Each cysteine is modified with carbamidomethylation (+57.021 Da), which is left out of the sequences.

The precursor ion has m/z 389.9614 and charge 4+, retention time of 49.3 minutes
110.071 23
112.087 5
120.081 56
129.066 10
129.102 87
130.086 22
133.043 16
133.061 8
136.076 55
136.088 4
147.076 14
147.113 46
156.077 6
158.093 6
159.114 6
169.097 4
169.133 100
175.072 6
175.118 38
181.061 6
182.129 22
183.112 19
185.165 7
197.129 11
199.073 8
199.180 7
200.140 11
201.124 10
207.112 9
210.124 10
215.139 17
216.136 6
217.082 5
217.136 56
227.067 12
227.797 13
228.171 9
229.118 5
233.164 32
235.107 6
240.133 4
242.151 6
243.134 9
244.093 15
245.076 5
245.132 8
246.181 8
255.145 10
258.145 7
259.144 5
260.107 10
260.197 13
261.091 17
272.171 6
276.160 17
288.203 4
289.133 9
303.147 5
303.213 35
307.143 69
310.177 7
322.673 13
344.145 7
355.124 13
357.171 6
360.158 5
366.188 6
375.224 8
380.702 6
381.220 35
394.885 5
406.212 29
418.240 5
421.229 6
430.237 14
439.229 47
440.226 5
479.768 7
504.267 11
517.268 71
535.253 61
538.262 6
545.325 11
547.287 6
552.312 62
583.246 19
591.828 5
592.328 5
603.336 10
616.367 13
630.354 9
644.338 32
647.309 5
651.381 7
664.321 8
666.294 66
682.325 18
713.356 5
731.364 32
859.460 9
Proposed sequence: IEDQIVKSPEDKR - high, 90%
Modified residues: none; Molecular formula: C66H113N19O24; Calculated mass: 1555.8206 Da; Matched intensity: 14%; Bond coverage: 9 of 12; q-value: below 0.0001; Species: Mus musculus; Stretches of unproven order: I1-E2, D3-I5
Assigned peaks: y(1) at 175.118; y(2) at 303.213; y(6) at 731.364; y(5) at 644.338; a(2) at 215.139; y(7)^2+ at 430.237; y(5)^2+ at 322.673; y(7) at 859.460; b(2) at 243.134; y(8)^2+ at 479.768; y(6)^2+ at 366.188; y(4) at 547.287; y(1)-NH3 at 158.093; y(7)-H2O^2+ at 421.229; y(10)-NH3^2+ isotope at 592.328; y(6)-H2O at 713.356; immonium R-NH3 at 112.087; y(3) at 418.240; y(10)-NH3^2+ at 591.828

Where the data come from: Material from Mus musculus was analysed. Digestion enzyme: trypsin. For these measurements the instrument was Orbitrap Exploris 480 and fragmentation was done by HCD.